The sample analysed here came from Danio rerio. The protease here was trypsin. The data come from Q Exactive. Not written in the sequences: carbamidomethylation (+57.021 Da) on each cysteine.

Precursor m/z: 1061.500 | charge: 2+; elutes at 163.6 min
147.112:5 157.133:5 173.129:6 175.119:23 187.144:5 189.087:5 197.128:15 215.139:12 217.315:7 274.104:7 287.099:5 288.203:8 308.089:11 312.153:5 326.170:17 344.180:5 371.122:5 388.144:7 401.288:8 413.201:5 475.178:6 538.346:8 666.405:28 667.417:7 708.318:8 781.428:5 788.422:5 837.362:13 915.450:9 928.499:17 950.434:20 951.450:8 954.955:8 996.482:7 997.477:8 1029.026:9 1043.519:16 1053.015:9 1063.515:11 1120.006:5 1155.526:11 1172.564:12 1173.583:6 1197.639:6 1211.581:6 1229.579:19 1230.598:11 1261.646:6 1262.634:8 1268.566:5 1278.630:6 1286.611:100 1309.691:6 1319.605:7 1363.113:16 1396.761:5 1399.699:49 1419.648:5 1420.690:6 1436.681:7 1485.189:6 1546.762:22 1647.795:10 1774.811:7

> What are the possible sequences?
STNGDTFLGGEDFDQHLLR (0.99)

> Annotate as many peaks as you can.
- y1, 175.12
- y2, 288.20
- y3, 401.29
- y4, 538.35
- y5, 666.41
- y6, 781.43
- y7, 928.50
- y8, 1043.52
- y9, 1172.56
- y10, 1229.58
- y11, 1286.61
- y12, 1399.70
- y13, 1546.76
- y14, 1647.80
- b2, 189.09
- b5, 475.18
- b10, 950.43
- y9-NH3, 1155.53
- y10-H2O, 1211.58
- int(GDT), 274.10
- int(NGD), 287.10
- int(TNGD), 388.14

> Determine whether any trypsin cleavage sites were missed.
Count: 0.

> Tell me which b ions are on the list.
b2, b5 and b10.